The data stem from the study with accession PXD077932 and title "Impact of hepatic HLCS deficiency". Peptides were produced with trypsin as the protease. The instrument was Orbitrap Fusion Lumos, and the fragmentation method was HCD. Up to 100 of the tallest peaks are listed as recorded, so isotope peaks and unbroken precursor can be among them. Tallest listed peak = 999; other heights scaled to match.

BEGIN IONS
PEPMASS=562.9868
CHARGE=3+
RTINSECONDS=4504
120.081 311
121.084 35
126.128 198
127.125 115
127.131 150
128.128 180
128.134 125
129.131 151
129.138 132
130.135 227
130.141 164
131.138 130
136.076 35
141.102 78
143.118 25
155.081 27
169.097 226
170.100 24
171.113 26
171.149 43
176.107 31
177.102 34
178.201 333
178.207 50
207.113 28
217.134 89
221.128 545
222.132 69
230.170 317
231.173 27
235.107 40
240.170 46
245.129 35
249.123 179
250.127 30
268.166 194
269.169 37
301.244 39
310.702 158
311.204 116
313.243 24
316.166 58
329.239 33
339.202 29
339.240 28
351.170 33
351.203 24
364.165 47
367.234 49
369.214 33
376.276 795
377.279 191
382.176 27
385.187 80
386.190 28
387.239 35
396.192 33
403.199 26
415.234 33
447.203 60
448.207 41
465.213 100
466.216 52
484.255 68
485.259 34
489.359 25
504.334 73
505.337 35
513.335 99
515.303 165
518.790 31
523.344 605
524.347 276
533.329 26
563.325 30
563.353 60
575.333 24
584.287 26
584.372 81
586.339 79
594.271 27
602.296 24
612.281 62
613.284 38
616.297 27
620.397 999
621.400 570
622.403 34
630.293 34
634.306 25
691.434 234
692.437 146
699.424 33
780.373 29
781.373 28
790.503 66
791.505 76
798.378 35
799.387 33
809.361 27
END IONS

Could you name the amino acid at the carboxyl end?
K (lysine).

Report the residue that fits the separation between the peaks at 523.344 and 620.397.
Measured gap 97.053 versus residue mass 97.053: a match to proline (P).

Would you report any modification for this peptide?
Yes, record a TMT 6/10/11-plex tag on K13.

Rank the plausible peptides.
TFFSFPAVVAPFK[TMT6plex] [99%]

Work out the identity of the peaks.
120.081 immonium F, 121.084 immonium F+i, 126.128 reporter ion, 127.125 reporter ion, 127.131 reporter ion, 128.128 reporter ion, 128.134 reporter ion, 129.131 reporter ion, 129.138 reporter ion, 130.135 reporter ion, 130.141 reporter ion, 131.138 reporter ion, 141.102 int PA-28, 143.118 int AV-28, 169.097 int PA, 170.100 int PA+i, 171.113 int AV, 207.113 int FS-28, 217.134 int FP-28, 221.128 a2, 222.132 a2+i, 230.170 intact tag, 231.173 intact tag+i, 235.107 int FS, 245.129 int FP, 249.123 b2, 250.127 b2+i, 268.166 int PAV, 269.169 int PAV+i, 310.702 y3(2+), 311.204 y3(2+)+i, 316.166 int FPA, 364.165 int FFS-18, 367.234 int PAVV, 376.276 y1, 377.279 y1+i, 382.176 int FFS, 387.239 y5-17(2+), 396.192 b3, 403.199 int SFPA, 415.234 int FPAV, 465.213 b4-18, 466.216 b4-18+i, 505.337 y2-18, 523.344 y2, 524.347 y2+i, 602.296 a5, 612.281 b5-18, 613.284 b5-18+i, 620.397 y3, 621.400 y3+i, 622.403 y3+2i, 630.293 b5, 691.434 y4, 692.437 y4+i, 780.373 b7-18, 781.373 b7-18+i, 790.503 y5, 798.378 b7, 799.387 b7+i

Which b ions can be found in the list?
b2, b3, b5 and b7.

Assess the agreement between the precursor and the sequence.
The mass error is +0.1 ppm, as the calculated m/z is 562.9867.

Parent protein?
Glycine--tRNA ligase (Gars1, Q9CZD3), residues 593 to 605.

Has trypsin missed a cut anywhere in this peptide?
It has none.